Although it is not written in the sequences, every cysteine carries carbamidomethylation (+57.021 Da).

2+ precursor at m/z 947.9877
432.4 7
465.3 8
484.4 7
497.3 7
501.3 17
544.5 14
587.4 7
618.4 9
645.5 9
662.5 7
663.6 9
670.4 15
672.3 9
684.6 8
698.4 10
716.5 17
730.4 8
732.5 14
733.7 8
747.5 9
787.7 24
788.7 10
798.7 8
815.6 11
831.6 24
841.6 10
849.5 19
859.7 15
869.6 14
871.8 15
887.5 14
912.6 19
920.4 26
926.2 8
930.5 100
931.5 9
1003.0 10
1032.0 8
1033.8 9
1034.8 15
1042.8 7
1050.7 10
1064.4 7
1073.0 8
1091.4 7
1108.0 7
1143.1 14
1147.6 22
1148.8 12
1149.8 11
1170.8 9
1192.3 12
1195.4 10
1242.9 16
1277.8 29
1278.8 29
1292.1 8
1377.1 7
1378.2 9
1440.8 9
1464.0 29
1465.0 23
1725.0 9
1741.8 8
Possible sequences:
#1 FANVSVEDFVENYIIK[Label:13C(6)15N(2)]	good
Elemental formula: C82[13C]6H131N17[15N]2O27
Theoretical neutral mass: 1893.9604 Da
Intensity explained: 29%
Residues whose order the peaks leave open: F1-V4, F9-V10, E11-N12, Y13-K16
Labelled peaks: 1464.0 y12; 1278.8 y10 iso1; 1277.8 y10; 787.7 y6; 1465.0 y12 iso1; 501.3 b5-H2O; 544.5 y4; 732.5 y12^2; 869.6 y7-NH3; 788.7 y6 iso1; 747.5 b7; 618.4 b6; 1033.8 y8; 730.4 b7-NH3; 432.4 b4; 1377.1 y11

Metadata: Biological source: Staphylococcus aureus subsp. aureus str. Newman. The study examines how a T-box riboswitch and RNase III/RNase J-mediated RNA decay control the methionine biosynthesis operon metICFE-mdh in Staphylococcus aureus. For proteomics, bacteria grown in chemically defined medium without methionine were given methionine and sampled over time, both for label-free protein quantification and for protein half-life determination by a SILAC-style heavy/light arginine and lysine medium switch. Sample conditions: strain: Newman; material: cells; medium: chemically defined medium without methionine; treatment: methionine addition after methionine deprivation; dose: 10 mM methionine. Proteolysis was carried out with trypsin. Fragment m/z values are accurate only to about 0.5.